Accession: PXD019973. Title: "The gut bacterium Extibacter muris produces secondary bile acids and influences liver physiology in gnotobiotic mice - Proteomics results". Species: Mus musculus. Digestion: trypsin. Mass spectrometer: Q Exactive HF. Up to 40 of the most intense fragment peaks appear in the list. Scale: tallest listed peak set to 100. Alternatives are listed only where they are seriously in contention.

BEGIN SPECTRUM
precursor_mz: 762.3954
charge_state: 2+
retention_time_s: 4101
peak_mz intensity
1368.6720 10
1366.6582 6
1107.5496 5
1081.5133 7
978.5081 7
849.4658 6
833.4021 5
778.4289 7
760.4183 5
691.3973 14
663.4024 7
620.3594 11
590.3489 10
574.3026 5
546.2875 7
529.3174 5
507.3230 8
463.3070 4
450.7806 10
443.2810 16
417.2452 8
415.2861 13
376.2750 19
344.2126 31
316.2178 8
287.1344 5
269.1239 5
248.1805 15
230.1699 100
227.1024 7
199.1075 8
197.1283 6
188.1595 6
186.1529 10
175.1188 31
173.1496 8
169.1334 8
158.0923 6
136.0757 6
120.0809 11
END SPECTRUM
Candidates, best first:
  [+229.1629]-NVFTSAEELER 99%
Modified residues: a TMT 6/10/11-plex tag on the N-terminus; Elemental formula: C63[13C]4H107N16[15N]O23; Precursor mass error: -4.4 ppm; Matched intensity: 67%; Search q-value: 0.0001; Stretches of unproven order: L9-E10
Assignments:
- 120.08: immonium F
- 158.09: y1-NH3
- 175.12: y1
- 230.17: intact tag
- 287.13: y2-NH3
- 316.22: a1
- 344.21: b1
- 415.29: a2
- 417.25: y3
- 443.28: b2
- 546.29: y4
- 590.35: b3
- 663.40: a4
- 691.40: b4
- 760.42: b5-H2O
- 778.43: b5
- 833.40: y7
- 849.47: b6
- 978.51: b7
- 1081.51: y9
- 1107.55: b8